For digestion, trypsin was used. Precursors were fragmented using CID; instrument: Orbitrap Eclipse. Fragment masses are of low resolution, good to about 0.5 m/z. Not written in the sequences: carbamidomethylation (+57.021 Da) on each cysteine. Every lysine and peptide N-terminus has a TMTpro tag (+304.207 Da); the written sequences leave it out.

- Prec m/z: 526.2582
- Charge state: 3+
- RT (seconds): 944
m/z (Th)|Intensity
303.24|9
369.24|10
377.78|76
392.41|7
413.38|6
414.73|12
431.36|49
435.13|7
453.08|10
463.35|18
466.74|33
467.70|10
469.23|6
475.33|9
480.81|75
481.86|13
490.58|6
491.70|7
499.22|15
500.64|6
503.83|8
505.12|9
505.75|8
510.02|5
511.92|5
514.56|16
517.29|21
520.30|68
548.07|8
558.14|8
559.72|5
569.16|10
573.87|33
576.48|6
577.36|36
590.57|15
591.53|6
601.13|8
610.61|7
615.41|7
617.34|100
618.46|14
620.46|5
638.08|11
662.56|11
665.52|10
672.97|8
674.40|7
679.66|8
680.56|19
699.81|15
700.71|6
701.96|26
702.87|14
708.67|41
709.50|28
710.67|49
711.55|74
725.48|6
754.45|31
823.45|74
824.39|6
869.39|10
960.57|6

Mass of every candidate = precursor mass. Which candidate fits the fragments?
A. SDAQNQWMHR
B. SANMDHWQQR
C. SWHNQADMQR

Choose B, SANMDHWQQR. Matched b and y ion counts: 3 for A, 19 for B and 9 for C.

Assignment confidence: firm
Peaks accounted for:
  303.24 y2
  431.36 y3
  617.34 y4
  754.45 y5
  377.78 y5++
  869.39 y6
  392.41 b1
  463.35 b2
  577.36 b3
  823.45 b5
  960.57 b6
  480.81 b6++
  573.87 b7++
  638.08 b8++
  701.96 b9++
  413.38 y3-H2O
  520.30 prec-H2O+++
  618.46 y4 13C
  824.39 b5 13C